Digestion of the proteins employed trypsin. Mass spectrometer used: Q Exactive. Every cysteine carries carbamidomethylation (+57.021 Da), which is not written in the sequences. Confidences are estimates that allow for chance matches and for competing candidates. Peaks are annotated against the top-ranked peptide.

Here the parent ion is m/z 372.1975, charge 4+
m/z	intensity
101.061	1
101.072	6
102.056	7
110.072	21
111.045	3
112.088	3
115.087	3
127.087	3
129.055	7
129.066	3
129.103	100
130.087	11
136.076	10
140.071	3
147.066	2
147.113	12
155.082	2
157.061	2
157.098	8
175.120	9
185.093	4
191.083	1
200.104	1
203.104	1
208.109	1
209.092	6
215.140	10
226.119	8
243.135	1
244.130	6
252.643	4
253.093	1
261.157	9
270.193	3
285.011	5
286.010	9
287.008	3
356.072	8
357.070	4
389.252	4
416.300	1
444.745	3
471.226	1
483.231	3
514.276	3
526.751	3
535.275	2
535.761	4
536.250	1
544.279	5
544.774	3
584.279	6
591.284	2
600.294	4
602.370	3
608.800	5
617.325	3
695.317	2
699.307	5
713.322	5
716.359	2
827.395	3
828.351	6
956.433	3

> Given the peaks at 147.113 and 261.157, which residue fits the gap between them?
Gap 114.044: asparagine (N), residue mass 114.043.

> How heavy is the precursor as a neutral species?
The m/z less the proton mass (1.00728), all multiplied by 4, is 1484.761 Da.

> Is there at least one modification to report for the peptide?
Negative.

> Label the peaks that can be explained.
| m/z | ion |
|---|---|
| 147.113 | y(1) +K |
| 261.157 | y(2) +N |
| 389.252 | y(3) +K |
| 252.643 | y(4)^2 +D |
| 716.359 | y(6) +PD |
| 544.279 | y(9)^2 +TNR |
| 608.800 | y(10)^2 +E |
| 157.098 | b(2) +GV |
| 130.087 | y(1)-17 |
| 244.130 | y(2)-17 |
| 535.275 | y(9)-18^2 |
| 535.761 | y(9)-17^2 |
| 129.103 | a(2) |
| 215.140 | internal IE-28 |
| 243.135 | internal IE |
| 483.231 | internal NRPD |
| 102.056 | immonium E |
| 112.088 | immonium R-17 |

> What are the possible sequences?
GVIETNRPDDKNK
Confidence: confident

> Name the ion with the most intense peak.
The peak at m/z 129.103 comes from a(2), that is, the first 2 residues (GV), charge 1+, minus CO.

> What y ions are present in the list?
y1, y2, y3, y4, y6, y9 and y10.